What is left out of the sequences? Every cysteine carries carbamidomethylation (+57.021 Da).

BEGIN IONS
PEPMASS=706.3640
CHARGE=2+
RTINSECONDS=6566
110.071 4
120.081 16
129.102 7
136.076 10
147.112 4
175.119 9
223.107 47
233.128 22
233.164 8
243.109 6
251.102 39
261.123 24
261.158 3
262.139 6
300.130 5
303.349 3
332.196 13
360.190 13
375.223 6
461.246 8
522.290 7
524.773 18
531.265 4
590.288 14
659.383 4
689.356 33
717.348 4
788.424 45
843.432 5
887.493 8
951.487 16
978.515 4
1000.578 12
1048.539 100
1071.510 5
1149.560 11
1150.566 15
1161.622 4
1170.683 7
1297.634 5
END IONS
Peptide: SYIPYVVEQTGR (0.99)
Mods: none | Theoretical neutral mass: 1410.7143 Da | Matched intensity: 68% | Backbone bonds with an ion: 7 of 11
Matched peaks: 136.076 imm(Y) | 175.119 y1 | 223.107 a2 | 233.128 internal PY-CO | 251.102 b2 | 261.123 internal PY | 360.190 internal PYV | 524.773 y9²⁺ | 590.288 y5 | 689.356 y6 | 788.424 y7 | 951.487 b8 | 1048.539 y9 | 1161.622 y10

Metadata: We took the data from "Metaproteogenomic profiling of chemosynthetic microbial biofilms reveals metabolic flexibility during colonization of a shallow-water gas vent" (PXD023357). Sample conditions: organism: microbial mat metagenome (Epsilon- and Gammaproteobacteria); material: filamentous microbial biofilm; setting: shallow-water marine gas vent, about 3 m depth; extract: total protein, Laemmli buffer and urea, in-gel trypsin digest; method: label-free nanoLC-MS/MS, C18, Q Exactive HF, data-dependent acquisition. The digesting enzyme was trypsin.